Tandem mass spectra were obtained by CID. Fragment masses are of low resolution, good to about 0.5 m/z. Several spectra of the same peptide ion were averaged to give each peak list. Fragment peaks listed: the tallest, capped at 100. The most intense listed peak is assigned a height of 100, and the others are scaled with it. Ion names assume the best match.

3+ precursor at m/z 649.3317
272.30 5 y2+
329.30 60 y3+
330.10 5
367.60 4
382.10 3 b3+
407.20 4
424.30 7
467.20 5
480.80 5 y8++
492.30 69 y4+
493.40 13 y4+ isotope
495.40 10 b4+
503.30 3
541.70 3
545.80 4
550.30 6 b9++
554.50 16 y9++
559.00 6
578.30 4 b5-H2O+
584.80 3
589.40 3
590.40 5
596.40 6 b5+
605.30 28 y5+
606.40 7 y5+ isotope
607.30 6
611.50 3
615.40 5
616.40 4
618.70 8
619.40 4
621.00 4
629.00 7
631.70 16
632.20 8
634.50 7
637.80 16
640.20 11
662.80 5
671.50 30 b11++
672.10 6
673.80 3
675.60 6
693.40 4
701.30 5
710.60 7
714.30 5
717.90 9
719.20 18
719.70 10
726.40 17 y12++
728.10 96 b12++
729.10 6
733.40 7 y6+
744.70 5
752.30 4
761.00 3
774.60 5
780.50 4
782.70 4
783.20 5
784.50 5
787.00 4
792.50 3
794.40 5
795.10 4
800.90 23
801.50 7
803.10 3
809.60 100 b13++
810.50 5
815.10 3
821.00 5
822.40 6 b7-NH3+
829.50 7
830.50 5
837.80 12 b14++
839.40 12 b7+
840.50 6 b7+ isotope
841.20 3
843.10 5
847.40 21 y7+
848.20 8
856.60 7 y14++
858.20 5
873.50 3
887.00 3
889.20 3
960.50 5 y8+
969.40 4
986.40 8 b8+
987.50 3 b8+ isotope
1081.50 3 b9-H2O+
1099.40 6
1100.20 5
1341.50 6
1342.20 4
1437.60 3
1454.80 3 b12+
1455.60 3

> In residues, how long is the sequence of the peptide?
The peptide is 16 residues long.

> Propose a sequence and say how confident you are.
{"FSFITNEFLNQLYGPR": 0.99}

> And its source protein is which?
Probable cytosolic Fe-S cluster assembly factor SPAC806.02c (SPAC806.02c, Q9UT57), residues 263 to 278.